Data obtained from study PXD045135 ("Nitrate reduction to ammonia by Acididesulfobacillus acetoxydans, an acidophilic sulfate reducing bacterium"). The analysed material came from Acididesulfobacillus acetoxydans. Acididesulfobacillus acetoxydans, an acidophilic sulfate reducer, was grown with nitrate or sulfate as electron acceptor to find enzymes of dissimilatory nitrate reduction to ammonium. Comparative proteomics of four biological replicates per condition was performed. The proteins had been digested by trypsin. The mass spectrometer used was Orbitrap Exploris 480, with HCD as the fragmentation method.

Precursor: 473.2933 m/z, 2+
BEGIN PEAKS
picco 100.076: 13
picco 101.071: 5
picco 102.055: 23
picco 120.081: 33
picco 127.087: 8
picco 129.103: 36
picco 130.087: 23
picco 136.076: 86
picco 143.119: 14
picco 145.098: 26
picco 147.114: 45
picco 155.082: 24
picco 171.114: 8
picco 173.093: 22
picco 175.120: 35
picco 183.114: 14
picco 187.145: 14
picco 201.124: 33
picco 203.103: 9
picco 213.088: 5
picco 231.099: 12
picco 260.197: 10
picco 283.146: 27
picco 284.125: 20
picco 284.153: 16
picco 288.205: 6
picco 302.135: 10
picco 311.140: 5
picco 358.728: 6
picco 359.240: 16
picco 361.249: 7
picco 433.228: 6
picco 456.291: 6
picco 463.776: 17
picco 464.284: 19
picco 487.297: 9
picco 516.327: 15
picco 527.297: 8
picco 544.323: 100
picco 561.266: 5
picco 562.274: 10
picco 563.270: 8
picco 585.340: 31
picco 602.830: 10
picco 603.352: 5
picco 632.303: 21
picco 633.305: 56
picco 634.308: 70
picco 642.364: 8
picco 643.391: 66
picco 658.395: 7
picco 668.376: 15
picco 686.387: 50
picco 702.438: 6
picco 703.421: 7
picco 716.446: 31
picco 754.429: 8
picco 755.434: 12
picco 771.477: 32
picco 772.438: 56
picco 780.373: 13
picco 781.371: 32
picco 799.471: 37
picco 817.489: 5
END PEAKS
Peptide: SRVLETLK (0.99)
Modifications: none
Chemical formula: C41H76N12O13
Precursor mass error: +6.9 ppm
Explained intensity: 25%
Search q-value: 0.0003
Taxon: Acididesulfobacillus acetoxydans
Neutral mass: 944.572 Da
Stretches of unproven order: S1-R2, V3-L4
Ions assigned: 147.114: y1; 260.197: y2; 361.249: y3; 702.438: y6; 456.291: b4; 585.340: b5; 686.387: b6; 799.471: b7; 129.103: y1-H2O; 130.087: y1-NH3; 668.376: b6-H2O; 658.395: a6; 771.477: a7; 464.284: parent-H2O++; 102.055: imm. E